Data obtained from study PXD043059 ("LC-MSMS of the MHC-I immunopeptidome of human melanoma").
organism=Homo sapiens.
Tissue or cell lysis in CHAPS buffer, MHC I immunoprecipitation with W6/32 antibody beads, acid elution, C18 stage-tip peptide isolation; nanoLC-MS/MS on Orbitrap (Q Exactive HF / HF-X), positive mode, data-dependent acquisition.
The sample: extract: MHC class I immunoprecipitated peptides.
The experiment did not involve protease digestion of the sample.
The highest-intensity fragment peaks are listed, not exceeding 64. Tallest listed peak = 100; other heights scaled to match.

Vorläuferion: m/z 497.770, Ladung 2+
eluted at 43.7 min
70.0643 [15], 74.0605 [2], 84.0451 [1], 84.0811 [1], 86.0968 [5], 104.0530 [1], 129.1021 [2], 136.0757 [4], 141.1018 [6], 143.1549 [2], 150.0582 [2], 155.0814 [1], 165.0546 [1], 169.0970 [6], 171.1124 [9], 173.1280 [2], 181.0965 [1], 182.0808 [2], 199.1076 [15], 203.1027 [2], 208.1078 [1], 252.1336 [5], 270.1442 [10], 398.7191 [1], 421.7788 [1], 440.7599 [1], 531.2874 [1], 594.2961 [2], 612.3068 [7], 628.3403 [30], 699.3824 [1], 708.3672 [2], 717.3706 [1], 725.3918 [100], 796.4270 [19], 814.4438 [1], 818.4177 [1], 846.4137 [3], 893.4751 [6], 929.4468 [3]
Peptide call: TPAPPQRDL, 99%
Elemental formula: C43H71N13O14; Monoisotopic mass: 993.5243 Da; Bonds covered: 5 of 8; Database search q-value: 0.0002; Organism: Homo sapiens; Precursor neutral mass: 993.525 Da; Residues the ladder does not order: Q6-L9
Identified fragments: y6 = 725.3918, y5 = 628.3403, y7 = 796.4270, b2 = 199.1076, imm. P = 70.0643, b3 = 270.1442, a2 = 171.1124, y8 = 893.4751, internal PA = 169.0970, internal PA-CO = 141.1018, imm. L/I = 86.0968, b3-H2O = 252.1336, b8-NH3 = 846.4137, y6-NH3 = 708.3672, a1 = 74.0605, internal PPQRD = 594.2961, imm. Q-NH3 = 84.0451, b2-H2O = 181.0965, y4 = 531.2874, y7++ = 398.7191